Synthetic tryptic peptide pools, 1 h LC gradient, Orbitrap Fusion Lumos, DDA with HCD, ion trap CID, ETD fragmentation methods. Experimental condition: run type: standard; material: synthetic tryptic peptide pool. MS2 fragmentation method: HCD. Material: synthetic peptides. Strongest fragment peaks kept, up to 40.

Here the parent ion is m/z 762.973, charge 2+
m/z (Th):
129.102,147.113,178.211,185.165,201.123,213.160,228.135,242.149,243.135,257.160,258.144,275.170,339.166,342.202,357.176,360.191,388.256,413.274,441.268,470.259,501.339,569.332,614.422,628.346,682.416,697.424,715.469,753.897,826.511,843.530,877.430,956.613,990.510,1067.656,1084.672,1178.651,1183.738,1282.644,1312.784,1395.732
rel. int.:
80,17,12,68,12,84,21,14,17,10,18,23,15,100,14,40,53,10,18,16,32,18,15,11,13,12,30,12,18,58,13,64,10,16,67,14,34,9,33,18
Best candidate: VLEVQIQTLIIQK
P(correct): 0.99
Calculated mass: 1523.9287 Da
Cleavages seen: 11 of 12
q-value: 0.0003
Explained peaks:
mz,ion
147.113,y1
275.170,y2
388.256,y3
501.339,y4
614.422,y5
715.469,y6
843.530,y7
956.613,y8
1084.672,y9
1183.738,y10
1312.784,y11
213.160,b2
342.202,b3
441.268,b4
569.332,b5
682.416,b6
129.102,y1-H2O
257.160,y2-H2O
258.144,y2-NH3
826.511,y7-NH3
1067.656,y9-NH3
185.165,a2
413.274,a4
228.135,int(VQ)
242.149,int(QI)
243.135,int(LE)
339.166,int(EVQ-H2O)
357.176,int(EVQ)
470.259,int(LEVQ)